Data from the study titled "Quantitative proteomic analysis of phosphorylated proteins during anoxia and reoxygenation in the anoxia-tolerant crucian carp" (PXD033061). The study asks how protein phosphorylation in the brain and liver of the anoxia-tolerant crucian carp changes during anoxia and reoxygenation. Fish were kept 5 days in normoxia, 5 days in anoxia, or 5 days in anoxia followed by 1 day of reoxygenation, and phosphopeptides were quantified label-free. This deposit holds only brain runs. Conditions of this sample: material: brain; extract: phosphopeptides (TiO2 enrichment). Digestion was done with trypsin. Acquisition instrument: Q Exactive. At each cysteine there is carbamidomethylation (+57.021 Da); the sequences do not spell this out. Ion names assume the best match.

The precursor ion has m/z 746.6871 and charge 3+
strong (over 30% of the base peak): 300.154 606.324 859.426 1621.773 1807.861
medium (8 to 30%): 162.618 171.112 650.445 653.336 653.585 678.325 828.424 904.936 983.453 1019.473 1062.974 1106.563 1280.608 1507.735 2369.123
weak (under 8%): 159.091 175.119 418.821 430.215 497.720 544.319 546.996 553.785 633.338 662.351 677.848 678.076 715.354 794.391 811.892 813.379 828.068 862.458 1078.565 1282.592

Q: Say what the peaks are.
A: 1807.86 y15, 606.32 y5, 1621.77 y14, 300.15 b3, 1062.97 y18^2, 171.11 b2, 1507.74 y13, 1280.61 y11, 159.09 Imm-W, 1078.57 y9

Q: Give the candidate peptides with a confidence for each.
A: LGEMWNNLSDSEKQPFQSK
P(correct): 0.99

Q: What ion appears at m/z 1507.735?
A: The peak at m/z 1507.735 belongs to y13, i.e. the last 13 residues (NLSDSEKQPFQSK), charge 1+.

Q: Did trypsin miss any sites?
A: 1, C-terminal to K13.

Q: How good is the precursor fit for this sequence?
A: Using the theoretical m/z of 746.6880, one obtains an error of -1.3 ppm.